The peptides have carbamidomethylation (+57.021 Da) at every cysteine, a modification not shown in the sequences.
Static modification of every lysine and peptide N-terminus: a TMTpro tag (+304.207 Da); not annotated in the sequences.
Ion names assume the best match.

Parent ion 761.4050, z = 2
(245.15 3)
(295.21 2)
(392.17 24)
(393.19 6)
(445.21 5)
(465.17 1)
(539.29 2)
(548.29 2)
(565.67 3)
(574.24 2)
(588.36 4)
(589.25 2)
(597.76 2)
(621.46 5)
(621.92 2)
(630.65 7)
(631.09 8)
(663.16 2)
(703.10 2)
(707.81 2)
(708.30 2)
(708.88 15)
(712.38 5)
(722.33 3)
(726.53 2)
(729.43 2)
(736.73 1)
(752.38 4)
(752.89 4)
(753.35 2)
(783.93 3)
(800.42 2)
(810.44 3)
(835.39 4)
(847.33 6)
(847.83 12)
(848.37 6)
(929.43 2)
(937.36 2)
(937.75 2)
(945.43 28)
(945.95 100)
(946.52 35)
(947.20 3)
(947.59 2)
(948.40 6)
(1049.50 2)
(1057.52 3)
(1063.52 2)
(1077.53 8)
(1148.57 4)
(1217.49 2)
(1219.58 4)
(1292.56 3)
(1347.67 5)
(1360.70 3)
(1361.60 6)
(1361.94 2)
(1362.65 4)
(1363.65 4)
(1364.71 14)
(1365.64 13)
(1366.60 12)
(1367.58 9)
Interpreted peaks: [(445.21, "y4"), (929.43, "y8"), (1057.52, "y9 +Q"), (722.33, "b3 +CQE"), (835.39, "b4 +L"), (948.40, "b5 +L"), (1077.53, "b6 +E"), (1148.57, "b7 +A"), (1219.58, "b8 +A"), (1347.67, "b9 +Q"), (392.17, "y7-H2O 2+ or y7-NH3 2+"), (752.38, "parent-H2O 2+")]
First choice: CQELLEAAQR
ID confidence: 90%
Formula: C57[13C]7H109N17[15N]2O21S | Calculated mass: 1520.7942 Da | Backbone bonds with an ion: 9 of 9 | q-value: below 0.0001 | Neutral mass: 1520.795 Da | Order taken from the database: none

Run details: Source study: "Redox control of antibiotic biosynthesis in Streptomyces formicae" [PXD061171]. The sample was obtained from Streptomyces formicae. Sample details: material: whole-cell biomass; medium: SFM agar; time: 5 days growth. Proteins were digested with trypsin. Recorded with CID fragmentation (instrument: Orbitrap Eclipse). Fragment tolerance: 0.5 m/z.